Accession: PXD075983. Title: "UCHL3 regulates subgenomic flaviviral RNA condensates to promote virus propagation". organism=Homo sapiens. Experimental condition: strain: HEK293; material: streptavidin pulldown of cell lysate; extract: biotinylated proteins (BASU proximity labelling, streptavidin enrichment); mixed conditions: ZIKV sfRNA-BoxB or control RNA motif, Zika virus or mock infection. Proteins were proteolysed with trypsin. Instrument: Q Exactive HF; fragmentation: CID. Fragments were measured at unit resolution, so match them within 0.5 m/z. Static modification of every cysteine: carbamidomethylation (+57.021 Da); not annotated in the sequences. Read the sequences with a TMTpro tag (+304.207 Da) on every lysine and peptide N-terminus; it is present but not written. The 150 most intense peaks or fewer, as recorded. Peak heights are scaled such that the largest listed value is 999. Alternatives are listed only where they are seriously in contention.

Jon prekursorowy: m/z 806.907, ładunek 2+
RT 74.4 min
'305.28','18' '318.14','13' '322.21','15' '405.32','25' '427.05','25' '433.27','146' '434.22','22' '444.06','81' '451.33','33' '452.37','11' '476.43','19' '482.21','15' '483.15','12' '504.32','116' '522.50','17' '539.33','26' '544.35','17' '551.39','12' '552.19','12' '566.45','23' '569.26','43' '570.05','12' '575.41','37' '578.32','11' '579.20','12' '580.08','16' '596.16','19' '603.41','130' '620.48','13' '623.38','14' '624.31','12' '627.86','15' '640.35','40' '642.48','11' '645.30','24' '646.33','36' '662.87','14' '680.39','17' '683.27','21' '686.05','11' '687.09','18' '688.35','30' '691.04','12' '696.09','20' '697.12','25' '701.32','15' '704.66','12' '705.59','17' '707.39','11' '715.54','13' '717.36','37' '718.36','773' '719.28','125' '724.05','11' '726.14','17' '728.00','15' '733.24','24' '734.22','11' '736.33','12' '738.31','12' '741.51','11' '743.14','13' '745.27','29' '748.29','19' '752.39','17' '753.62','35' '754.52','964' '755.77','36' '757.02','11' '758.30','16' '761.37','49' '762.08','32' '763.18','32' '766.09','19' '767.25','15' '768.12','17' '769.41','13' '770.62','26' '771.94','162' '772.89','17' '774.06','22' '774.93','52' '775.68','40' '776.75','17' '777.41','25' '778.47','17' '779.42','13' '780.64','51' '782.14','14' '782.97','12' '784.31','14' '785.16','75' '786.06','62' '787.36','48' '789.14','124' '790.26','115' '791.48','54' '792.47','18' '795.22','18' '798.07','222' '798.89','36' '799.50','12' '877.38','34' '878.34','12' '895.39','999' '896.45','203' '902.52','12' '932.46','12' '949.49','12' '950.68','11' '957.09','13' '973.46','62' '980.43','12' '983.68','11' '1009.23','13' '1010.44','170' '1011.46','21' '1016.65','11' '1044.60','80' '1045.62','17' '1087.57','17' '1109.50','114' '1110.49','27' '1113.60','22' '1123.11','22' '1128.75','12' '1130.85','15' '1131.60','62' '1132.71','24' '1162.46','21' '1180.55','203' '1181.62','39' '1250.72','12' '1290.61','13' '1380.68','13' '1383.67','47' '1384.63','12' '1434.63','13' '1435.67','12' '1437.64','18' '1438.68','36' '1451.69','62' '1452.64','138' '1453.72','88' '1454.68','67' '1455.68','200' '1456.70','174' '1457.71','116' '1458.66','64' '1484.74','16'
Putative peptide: QAVDSPAASFCR
Confidence: firm
Bond coverage: 8 of 11; Protein match: Nucleolar protein 6 (NOL6, Q9H6R4); Residues: 1024-1035; Species: Homo sapiens; Neutral mass: 1611.799 Da; Residues the ladder does not order: S5-A7, F10-C11
Assignments:
405.32 a1
433.27 b1
434.22 b1 M+1
504.32 b2
569.26 y4
575.41 a3
603.41 b3
640.35 y5
718.36 b4
719.28 b4 M+1
777.41 a5
787.36 b5-H2O
798.07 prec-H2O++
877.38 y8-H2O
895.39 y8
896.45 y8 M+1
973.46 b7
1010.44 y9
1011.46 y9 M+1
1044.60 b8
1045.62 b8 M+1
1109.50 y10
1110.49 y10 M+1
1113.60 b9-H2O
1131.60 b9
1132.71 b9 M+1
1162.46 y11-H2O
1180.55 y11
1181.62 y11 M+1
1438.68 b11